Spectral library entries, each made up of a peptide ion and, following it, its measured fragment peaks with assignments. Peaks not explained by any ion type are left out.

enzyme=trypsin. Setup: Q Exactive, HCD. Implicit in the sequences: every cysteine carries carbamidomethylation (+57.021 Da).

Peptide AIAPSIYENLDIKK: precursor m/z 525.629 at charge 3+
* 102.055 [6] imm(E)
* 129.102 [27] y1-H2O
* 130.086 [9] y1-NH3
* 136.076 [18] imm(Y)
* 141.102 [13] internal AP-CO
* 147.113 [11] y1
* 157.097 [7] internal PS-CO
* 157.134 [100] a2
* 167.081 [8] internal PS-H2O
* 169.097 [9] internal AP
* 185.092 [18] internal PS
* 185.128 [48] b2
* 238.119 [7] internal APS-H2O
* 256.129 [11] internal APS
* 256.165 [7] b3
* 275.207 [15] y2
* 280.165 [8] internal PSI-H2O
* 298.177 [7] internal PSI
* 388.292 [10] y3
* 503.318 [12] y4
* 660.363 [19] y11++
* 695.882 [6] y12++
* 730.443 [8] y6
* 859.485 [12] y7
* 1022.552 [30] y8
* 1135.627 [12] y9
* 1222.666 [19] y10
Confidence: firm

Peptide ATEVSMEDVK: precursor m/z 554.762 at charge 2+
* 102.056 [41] imm(E)
* 129.103 [44] y1-H2O
* 145.098 [51] a2
* 155.082 [59] b2-H2O
* 173.093 [49] b2
* 246.181 [42] y2
* 284.123 [52] b3-H2O
* 361.208 [28] y3
* 463.147 [32] internal SMED
* 621.289 [28] y5
* 708.323 [100] y6
* 807.389 [89] y7
* 936.419 [71] y8
Confidence: firm

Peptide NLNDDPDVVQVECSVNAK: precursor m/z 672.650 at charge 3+
* 101.071 [29] imm(Q)
* 129.102 [49] y1-H2O
* 130.086 [14] y1-NH3
* 133.043 [12] imm(C(cam))
* 147.112 [28] y1
* 200.140 [94] a2
* 211.109 [11] b2-NH3
* 213.087 [33] internal DP
* 228.134 [74] b2
* 312.157 [19] internal PDV
* 332.193 [40] y3
* 345.107 [14] internal NDD
* 431.262 [17] y4
* 508.746 [27] y9-H2O++
* 518.294 [35] y5
* 539.279 [14] internal PDVVQ
* 555.205 [12] b5-NH3
* 572.229 [32] b5
* 678.324 [64] y6
* 784.306 [40] b7
* 789.351 [13] y7-H2O
* 807.368 [100] y7
* 866.346 [37] b8-NH3
* 883.382 [63] b8
* 906.434 [80] y8
* 982.445 [11] b9
* 1016.477 [12] y9-H2O
* 1017.466 [40] y9-NH3
* 1034.495 [55] y9
* 1110.511 [12] b10
* 1133.552 [20] y10
Confidence: firm